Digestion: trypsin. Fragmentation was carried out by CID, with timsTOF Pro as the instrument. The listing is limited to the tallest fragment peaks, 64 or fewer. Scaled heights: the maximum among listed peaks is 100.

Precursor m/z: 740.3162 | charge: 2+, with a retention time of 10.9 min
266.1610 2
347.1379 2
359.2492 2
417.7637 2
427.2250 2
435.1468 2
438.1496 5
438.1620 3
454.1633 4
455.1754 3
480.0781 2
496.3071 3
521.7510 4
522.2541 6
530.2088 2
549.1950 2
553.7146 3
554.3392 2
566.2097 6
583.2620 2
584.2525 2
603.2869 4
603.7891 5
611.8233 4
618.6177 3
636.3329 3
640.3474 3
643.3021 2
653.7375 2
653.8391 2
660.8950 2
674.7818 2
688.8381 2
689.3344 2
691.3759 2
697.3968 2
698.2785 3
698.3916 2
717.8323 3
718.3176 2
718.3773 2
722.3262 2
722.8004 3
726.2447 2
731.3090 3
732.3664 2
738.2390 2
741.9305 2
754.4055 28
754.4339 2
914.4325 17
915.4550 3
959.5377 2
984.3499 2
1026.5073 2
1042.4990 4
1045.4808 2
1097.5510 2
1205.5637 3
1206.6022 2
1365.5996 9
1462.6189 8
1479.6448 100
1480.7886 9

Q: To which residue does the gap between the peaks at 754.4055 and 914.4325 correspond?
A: With a residue mass of 160.0306, cysteine (C) with carbamidomethylation matches the gap of 160.0270.

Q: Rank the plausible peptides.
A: {"(+57.02)-GC(+57.02)YQC(+57.02)GGSGHLAR": "85%"}

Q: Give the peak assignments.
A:
- 1479.6448: prec
- 754.4055: y8
- 914.4325: y9
- 1365.5996: y12
- 566.2097: b4
- 603.7891: y11 2+ iso1
- 438.1496: b3
- 521.7510: y10 2+
- 1042.4990: y10
- 603.2869: y11 2+
- 496.3071: y4
- 731.3090: prec-H2O 2+
- 1205.5637: y11
- 726.2447: b5
- 984.3499: b9
- 674.7818: y12-NH3 2+
- 359.2492: y3

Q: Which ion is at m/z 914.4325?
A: The signal at m/z 914.4325 is annotated y9: the last 9 residues (CGGSGHLAR), charge 1+.

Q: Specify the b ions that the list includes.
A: b3, b4, b5 and b9.